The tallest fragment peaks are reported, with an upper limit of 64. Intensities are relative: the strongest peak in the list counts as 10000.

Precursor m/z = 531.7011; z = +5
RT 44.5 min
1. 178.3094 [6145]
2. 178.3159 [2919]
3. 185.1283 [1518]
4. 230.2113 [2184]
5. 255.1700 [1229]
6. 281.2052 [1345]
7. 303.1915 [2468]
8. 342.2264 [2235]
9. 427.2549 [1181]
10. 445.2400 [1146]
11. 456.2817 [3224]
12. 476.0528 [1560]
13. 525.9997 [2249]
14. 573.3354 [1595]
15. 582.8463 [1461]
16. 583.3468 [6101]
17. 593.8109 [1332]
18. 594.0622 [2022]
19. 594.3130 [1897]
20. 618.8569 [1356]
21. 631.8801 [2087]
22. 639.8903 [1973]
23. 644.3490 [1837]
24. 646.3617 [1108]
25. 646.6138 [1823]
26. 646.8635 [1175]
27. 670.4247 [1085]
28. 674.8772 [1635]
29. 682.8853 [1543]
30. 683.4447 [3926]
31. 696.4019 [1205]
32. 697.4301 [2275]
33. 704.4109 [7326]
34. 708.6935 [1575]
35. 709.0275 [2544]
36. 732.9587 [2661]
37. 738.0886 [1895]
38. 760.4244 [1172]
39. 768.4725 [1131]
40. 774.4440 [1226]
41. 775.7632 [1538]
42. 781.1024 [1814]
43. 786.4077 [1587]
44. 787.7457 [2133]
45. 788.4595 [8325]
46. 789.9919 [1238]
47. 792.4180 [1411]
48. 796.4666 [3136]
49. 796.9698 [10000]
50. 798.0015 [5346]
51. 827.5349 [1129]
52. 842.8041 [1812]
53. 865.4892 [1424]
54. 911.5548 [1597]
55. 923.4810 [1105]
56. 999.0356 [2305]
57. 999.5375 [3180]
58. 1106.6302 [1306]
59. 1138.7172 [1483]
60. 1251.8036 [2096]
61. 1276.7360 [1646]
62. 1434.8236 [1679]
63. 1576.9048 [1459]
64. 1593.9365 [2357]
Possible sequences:
1. VAQEKDQLQEQLQALKESLKVTK [90%]
Mods: none
Molecular formula: C115H200N32O39
Monoisotopic mass: 2653.4650 Da
Precursor mass error: +1.5 ppm
Matched intensity: 15%
Protein: Nuclear mitotic apparatus protein 1 (NUMA1, Q14980)
Observed mass: 2653.469 Da
Residues whose order the peaks leave open: V1-E4, D6-E10, Q11-K16, S18-K20, V21-K23
Fragment matches:
1. 178.3094 [6145] ?
2. 178.3159 [2919] ?
3. 185.1283 [1518] ?
4. 230.2113 [2184] ?
5. 255.1700 [1229] ?
6. 281.2052 [1345] ?
7. 303.1915 [2468] ?
8. 342.2264 [2235] ?
9. 427.2549 [1181] ?
10. 445.2400 [1146] c(4)
11. 456.2817 [3224] ?
12. 476.0528 [1560] ?
13. 525.9997 [2249] ?
14. 573.3354 [1595] c(5)
15. 582.8463 [1461] ?
16. 583.3468 [6101] ?
17. 593.8109 [1332] c(10) 2+
18. 594.0622 [2022] ?
19. 594.3130 [1897] c(10) 2+ isotope
20. 618.8569 [1356] ?
21. 631.8801 [2087] ?
22. 639.8903 [1973] ?
23. 644.3490 [1837] ?
24. 646.3617 [1108] ?
25. 646.6138 [1823] ?
26. 646.8635 [1175] ?
27. 670.4247 [1085] y(12)-H2O 2+
28. 674.8772 [1635] ?
29. 682.8853 [1543] ?
30. 683.4447 [3926] ?
31. 696.4019 [1205] ?
32. 697.4301 [2275] ?
33. 704.4109 [7326] ?
34. 708.6935 [1575] ?
35. 709.0275 [2544] ?
36. 732.9587 [2661] ?
37. 738.0886 [1895] ?
38. 760.4244 [1172] ?
39. 768.4725 [1131] ?
40. 774.4440 [1226] ?
41. 775.7632 [1538] c(20) 3+
42. 781.1024 [1814] ?
43. 786.4077 [1587] ?
44. 787.7457 [2133] ?
45. 788.4595 [8325] z(7)
46. 789.9919 [1238] ?
47. 792.4180 [1411] ?
48. 796.4666 [3136] ?
49. 796.9698 [10000] ?
50. 798.0015 [5346] ?
51. 827.5349 [1129] ?
52. 842.8041 [1812] ?
53. 865.4892 [1424] ?
54. 911.5548 [1597] ?
55. 923.4810 [1105] ?
56. 999.0356 [2305] c(17) 2+
57. 999.5375 [3180] c(17) 2+ isotope
58. 1106.6302 [1306] ?
59. 1138.7172 [1483] ?
60. 1251.8036 [2096] ?
61. 1276.7360 [1646] ?
62. 1434.8236 [1679] ?
63. 1576.9048 [1459] ?
64. 1593.9365 [2357] ?

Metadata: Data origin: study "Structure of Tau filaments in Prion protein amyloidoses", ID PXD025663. Sample source (organism): Homo sapiens. Proteolysis: trypsin. Instrument used: Orbitrap Fusion Lumos. Fragmentation used: EThcD.